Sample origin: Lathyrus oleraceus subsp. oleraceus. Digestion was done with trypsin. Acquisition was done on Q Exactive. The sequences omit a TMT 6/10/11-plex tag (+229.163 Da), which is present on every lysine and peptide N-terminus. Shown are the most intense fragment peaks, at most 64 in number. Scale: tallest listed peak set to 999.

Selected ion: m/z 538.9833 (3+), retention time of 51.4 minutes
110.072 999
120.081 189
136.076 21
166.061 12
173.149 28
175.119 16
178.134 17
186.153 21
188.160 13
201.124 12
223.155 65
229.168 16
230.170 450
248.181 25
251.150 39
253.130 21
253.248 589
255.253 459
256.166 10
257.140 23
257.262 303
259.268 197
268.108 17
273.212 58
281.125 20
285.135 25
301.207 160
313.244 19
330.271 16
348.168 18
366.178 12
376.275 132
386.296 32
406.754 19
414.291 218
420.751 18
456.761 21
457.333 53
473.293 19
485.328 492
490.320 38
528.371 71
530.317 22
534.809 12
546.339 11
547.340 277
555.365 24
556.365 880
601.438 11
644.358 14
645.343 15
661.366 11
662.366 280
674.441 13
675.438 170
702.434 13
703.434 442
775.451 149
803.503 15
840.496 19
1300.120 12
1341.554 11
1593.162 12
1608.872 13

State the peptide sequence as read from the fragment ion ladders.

The precursor ion (m/z 538.9833, charge 3+) has a neutral mass of 1613.928 Da.

We read the y series from the C-terminus, starting from water plus a proton (19.018):
y1 376.275: +357.257 = K(+229.16)
y2 490.320: +114.045 = N
y3 547.340: +57.020 = G
y4 662.366: +115.026 = D
y5 775.451: +113.085 = L/I
From the last y ion to the whole peptide (MH+): 839.48 = a stretch of undetermined residues

b ions, from the N-terminus, starting at a proton (1.007):
b1 301.207: +300.200 = A with the terminal +229.16
b2 414.291: +113.084 = L/I
b3 485.328: +71.037 = A
b4 556.365: +71.037 = A
b5 703.434: +147.069 = F
b6 840.496: +137.062 = H

It matches ALAAFHLDGNK, which is 1613.930 Da by calculation. These steps cannot tell L from I.

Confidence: 99%
Fragment matches: immonium H = 110.072, immonium F = 120.081, internal HL-CO = 223.155, cleaved tag = 230.170, internal HL = 251.150, internal LAA = 256.166, internal FH-CO = 257.140, a1 = 273.212, internal FH = 285.135, b1 = 301.207, internal HLD = 366.178, y1 = 376.275, a2 = 386.296, b2 = 414.291, b6²⁺ = 420.751, y6²⁺ = 456.761, a3 = 457.333, y2-NH3 = 473.293, b3 = 485.328, y2 = 490.320, a4 = 528.371, y3-NH3 = 530.317, b8²⁺ = 534.809, y3 = 547.340, b4 = 556.365, y4-H2O = 644.358, y4-NH3 = 645.343, y4 = 662.366, a5 = 675.438, b5 = 703.434, y5 = 775.451, b6 = 840.496